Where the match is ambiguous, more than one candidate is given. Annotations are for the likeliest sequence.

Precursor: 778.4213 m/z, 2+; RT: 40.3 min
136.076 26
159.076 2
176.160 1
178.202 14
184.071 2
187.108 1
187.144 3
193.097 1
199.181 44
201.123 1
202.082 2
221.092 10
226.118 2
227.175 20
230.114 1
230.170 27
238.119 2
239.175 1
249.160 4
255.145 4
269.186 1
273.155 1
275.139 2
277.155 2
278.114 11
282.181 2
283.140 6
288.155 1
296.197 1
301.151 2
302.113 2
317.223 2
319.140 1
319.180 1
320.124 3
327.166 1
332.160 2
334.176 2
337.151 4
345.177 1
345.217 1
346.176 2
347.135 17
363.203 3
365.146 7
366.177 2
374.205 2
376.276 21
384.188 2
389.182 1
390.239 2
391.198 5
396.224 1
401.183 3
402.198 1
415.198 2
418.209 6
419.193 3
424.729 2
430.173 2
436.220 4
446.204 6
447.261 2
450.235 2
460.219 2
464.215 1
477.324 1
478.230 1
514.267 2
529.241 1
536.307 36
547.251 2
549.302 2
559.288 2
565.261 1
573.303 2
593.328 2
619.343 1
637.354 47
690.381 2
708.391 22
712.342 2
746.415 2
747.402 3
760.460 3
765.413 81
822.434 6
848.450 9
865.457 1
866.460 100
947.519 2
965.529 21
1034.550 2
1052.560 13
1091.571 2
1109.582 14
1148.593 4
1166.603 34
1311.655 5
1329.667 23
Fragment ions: 376.276 -> y1 +K[+229.1629]; 536.307 -> y2 +C[+57.0215]; 637.354 -> y3 +T; 708.391 -> y4 +A; 765.413 -> y5 +G; 866.460 -> y6 +T; 965.529 -> y7 +V; 1052.560 -> y8 +S; 1109.582 -> y9 +G; 1166.603 -> y10 +G; 1329.667 -> y11 +Y; 227.175 -> b2 +II; 390.239 -> b3 +Y; 447.261 -> b4 +G; 690.381 -> b7 +GSV; 848.450 -> b9 +TG; 619.343 -> y3-H2O; 747.402 -> y5-H2O; 424.729 -> y6-H2O++; 947.519 -> y7-H2O; 1034.550 -> y8-H2O; 1091.571 -> y9-H2O; 1148.593 -> y10-H2O; 1311.655 -> y11-H2O; 573.303 -> b6-H2O; 199.181 -> a2; 159.076 -> internal TG; 184.071 -> internal GGS-H2O; 187.108 -> internal SV; 193.097 -> internal YG-CO; 201.123 -> internal VT; 202.082 -> internal GGS; 221.092 -> internal YG; 230.114 -> internal TGA; 249.160 -> internal IY-CO; 277.155 -> internal IY; 278.114 -> internal YGG; 288.155 -> internal SVT; 301.151 -> internal GGSV; 334.176 -> internal IYG; 345.177 -> internal GSVT; 365.146 -> internal YGGS; 391.198 -> internal IYGG; 136.076 -> imm. Y; 230.170 -> cleaved tag
Interpretation: IIYGGSVTGATC[+57.0215]K[+229.1629] - 0.99
PTMs: carbamidomethylation on C12 and a TMT 6/10/11-plex tag on K13 | Chemical formula: C65[13C]4H115N16[15N]O21S | Bonds covered: 11 of 12 | Protein: Triosephosphate isomerase (Tpi1, P17751) | Residues: 207-219 | Organism: Mus musculus | Precursor neutral mass: 1554.828 Da | Residues whose order the peaks leave open: none

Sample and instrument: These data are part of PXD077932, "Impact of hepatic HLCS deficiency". The sample is from Mus musculus. Conditions of this sample: run type: fraction series; material: liver; genotype: Hlcs floxed; time: 24 h fasted; tmt mix: eGFP-injected control and iCre-injected Hlcs liver knockout; fraction: 5. Proteins were digested with trypsin. MS2 spectra: HCD, acquired on Orbitrap Fusion Lumos.